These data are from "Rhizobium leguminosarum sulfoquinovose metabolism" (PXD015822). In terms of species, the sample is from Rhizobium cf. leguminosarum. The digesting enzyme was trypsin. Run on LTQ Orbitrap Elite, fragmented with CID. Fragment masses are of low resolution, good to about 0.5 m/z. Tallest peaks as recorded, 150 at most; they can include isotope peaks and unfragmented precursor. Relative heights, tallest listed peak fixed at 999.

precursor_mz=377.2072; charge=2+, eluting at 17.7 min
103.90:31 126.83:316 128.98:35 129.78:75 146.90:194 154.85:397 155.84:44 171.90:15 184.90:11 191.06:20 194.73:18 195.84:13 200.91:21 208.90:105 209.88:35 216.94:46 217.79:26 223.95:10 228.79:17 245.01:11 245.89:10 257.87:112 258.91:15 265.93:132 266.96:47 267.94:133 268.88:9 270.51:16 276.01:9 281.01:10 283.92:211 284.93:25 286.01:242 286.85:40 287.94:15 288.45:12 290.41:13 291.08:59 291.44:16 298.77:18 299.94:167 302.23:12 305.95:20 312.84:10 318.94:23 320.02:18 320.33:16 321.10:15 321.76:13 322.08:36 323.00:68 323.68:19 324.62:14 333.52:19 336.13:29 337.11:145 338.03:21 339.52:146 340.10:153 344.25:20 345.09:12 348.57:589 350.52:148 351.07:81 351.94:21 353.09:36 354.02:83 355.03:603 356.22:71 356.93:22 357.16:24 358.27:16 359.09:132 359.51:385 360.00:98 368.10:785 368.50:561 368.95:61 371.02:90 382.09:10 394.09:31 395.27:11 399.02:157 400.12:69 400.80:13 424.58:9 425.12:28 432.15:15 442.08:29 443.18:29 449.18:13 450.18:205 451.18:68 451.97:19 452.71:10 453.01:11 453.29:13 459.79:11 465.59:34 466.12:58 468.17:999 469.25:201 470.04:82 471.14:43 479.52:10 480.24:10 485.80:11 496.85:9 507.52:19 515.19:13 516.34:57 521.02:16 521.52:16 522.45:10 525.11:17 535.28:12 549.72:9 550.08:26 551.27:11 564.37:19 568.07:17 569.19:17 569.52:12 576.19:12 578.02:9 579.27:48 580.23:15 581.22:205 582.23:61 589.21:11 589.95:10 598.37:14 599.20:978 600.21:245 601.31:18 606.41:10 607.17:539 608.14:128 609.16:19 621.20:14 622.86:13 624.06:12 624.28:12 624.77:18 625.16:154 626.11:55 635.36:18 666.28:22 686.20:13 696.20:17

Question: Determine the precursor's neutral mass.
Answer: Evaluating 2 × (m/z − 1.00728) gives 752.400 Da.

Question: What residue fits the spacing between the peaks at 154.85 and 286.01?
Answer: That is a gap of 131.16, so it matches methionine (M) (residue mass 131.04).

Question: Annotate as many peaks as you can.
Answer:
103.90 immonium M
126.83 a2
128.98 y1-H2O
146.90 y1
154.85 b2
265.93 y2-H2O
267.94 b3-H2O
283.92 y2
286.01 b3
299.94 y5^2
337.11 y3-H2O
348.57 y6^2
355.03 y3
356.22 y3 M+1
368.10 precursor-H2O^2
371.02 a4
399.02 b4
442.08 a5
468.17 y4
469.25 y4 M+1
599.20 y5
600.21 y5 M+1
607.17 b6
608.14 b6 M+1

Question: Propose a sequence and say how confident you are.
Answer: GPMLAHK [0.99]

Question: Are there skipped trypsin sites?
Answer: Count: 0.

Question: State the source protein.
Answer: Dihydrolipoyl dehydrogenase (A4U53_12265, A0A179C0J7, Rhizobium leguminosarum), residues 319 to 325 (not unique: other genes encoding it, 21).

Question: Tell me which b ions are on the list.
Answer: b2, b3, b4 and b6.

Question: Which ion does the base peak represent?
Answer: m/z 468.17 corresponds to y4, i.e. the last 4 residues (LAHK), charge 1+.